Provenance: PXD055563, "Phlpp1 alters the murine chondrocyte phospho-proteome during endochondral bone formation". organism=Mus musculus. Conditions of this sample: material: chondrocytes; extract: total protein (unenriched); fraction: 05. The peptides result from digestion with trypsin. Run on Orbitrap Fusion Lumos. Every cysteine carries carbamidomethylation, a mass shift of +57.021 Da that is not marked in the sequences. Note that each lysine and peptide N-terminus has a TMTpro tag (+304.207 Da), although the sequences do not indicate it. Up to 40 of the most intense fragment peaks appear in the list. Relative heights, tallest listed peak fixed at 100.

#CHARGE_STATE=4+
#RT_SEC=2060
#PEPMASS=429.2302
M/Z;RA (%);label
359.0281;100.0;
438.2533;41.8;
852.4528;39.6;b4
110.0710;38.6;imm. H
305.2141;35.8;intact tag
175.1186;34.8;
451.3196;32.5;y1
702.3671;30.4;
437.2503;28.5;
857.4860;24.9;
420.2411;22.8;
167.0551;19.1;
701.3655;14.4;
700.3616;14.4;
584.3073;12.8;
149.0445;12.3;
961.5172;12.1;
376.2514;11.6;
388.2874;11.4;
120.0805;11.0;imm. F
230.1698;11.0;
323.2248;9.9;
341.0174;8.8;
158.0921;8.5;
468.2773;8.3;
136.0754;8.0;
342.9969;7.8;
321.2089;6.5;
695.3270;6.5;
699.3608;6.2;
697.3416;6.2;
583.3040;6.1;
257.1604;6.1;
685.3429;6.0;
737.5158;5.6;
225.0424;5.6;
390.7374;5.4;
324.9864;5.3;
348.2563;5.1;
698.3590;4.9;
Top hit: FREDHNCK [tentative]
Observed mass: 1712.892 Da